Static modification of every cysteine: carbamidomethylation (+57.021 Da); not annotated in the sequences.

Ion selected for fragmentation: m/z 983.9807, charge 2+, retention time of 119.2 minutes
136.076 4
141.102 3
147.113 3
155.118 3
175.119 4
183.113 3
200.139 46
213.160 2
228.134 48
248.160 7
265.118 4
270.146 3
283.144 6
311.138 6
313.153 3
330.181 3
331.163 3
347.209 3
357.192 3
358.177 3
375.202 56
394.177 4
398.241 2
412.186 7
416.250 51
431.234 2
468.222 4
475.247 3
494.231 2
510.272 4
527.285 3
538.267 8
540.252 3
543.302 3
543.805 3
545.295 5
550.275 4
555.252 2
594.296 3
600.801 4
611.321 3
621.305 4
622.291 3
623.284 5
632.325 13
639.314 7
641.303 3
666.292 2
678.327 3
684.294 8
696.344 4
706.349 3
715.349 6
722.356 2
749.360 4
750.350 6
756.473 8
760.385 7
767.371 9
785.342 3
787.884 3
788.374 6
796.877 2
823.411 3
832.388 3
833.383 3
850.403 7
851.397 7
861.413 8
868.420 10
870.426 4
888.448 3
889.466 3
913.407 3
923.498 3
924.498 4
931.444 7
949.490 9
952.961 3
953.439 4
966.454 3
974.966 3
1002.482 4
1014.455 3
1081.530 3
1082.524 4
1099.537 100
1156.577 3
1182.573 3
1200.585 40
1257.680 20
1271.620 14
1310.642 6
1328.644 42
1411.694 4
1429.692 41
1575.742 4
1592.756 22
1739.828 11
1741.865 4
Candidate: NIFYTGATPNQQSEPATK
Conf.: 99%
Elemental formula: C86H131N23O30; Calculated mass: 1965.9432 Da; Cleavages seen: 15 of 17; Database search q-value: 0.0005; Measured neutral mass: 1965.947 Da
Marked peaks:
147.113 → y(1)
248.160 → y(2)
416.250 → y(4)
545.295 → y(5)
632.325 → y(6)
760.385 → y(7)
888.448 → y(8)
1002.482 → y(9)
1099.537 → y(10)
550.275 → y(10)(2+)
1200.585 → y(11)
600.801 → y(11)(2+)
1271.620 → y(12)
1328.644 → y(13)
1429.692 → y(14)
715.349 → y(14)(2+)
1592.756 → y(15)
796.877 → y(15)(2+)
1739.828 → y(16)
228.134 → b(2)
375.202 → b(3)
538.267 → b(4)
639.314 → b(5)
767.371 → b(7)
868.420 → b(8)
398.241 → y(4)-H2O
527.285 → y(5)-H2O
1081.530 → y(10)-H2O
1182.573 → y(11)-H2O
1310.642 → y(13)-H2O
1411.694 → y(14)-H2O
706.349 → y(14)-H2O(2+)
1575.742 → y(15)-NH3
788.374 → y(15)-NH3(2+)
861.413 → y(16)-H2O(2+)
357.192 → b(3)-H2O
358.177 → b(3)-NH3
621.305 → b(5)-H2O
622.291 → b(5)-NH3
678.327 → b(6)-H2O
749.360 → b(7)-H2O
750.350 → b(7)-NH3
850.403 → b(8)-H2O
851.397 → b(8)-NH3
200.139 → a(2)
347.209 → a(3)
510.272 → a(4)
611.321 → a(5)
974.966 → precursor-H2O(2+)
265.118 → YT internal
270.146 → ATP internal
283.144 → FY-CO internal
311.138 → FY internal
313.153 → TPN internal
331.163 → TGAT internal
394.177 → FYT-H2O internal
412.186 → FYT internal
468.222 → PNQQ internal
555.252 → PNQQS internal
684.294 → PNQQSE internal
136.076 → Y immonium

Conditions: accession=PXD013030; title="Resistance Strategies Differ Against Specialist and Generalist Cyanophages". Experimental condition: organism: Synechococcus; treatment: cyanophage infection. Digestion: trypsin. Spectra from Q Exactive, fragmentation method HCD.